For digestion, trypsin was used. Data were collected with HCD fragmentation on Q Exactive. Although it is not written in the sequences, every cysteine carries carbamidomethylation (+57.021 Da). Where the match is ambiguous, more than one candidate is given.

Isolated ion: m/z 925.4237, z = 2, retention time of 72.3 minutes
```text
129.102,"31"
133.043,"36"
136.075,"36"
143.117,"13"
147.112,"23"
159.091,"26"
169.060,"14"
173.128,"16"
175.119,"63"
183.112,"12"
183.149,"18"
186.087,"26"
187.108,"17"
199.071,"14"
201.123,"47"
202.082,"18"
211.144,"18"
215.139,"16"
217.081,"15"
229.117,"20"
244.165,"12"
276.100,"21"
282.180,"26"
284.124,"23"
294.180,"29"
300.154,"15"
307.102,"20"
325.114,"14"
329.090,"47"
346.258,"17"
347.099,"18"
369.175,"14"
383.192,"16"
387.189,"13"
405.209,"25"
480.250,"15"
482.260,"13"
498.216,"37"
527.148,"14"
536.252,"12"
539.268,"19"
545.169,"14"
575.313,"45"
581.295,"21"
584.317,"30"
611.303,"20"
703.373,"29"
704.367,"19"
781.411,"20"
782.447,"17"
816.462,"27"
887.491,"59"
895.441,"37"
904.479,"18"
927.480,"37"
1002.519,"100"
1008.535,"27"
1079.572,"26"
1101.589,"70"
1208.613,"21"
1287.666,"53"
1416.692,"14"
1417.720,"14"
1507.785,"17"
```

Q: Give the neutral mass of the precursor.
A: That works out to 1848.833 Da: (m/z − 1.00728) × 2.

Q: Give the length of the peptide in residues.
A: Length: 16 residues.

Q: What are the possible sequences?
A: EGCSEWVDALQGLTER 99%

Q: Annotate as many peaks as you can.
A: 133.043 is immonium C(cam), 159.091 is immonium W, 169.060 is b2-H2O, 175.119 is y1, 300.154 is internal DAL, 329.090 is b3-H2O, 347.099 is b3, 405.209 is y3, 545.169 is b5-H2O, 575.313 is y5, 703.373 is y6, 816.462 is y7, 887.491 is y8, 1002.519 is y9, 1101.589 is y10, 1287.666 is y11, 1416.692 is y12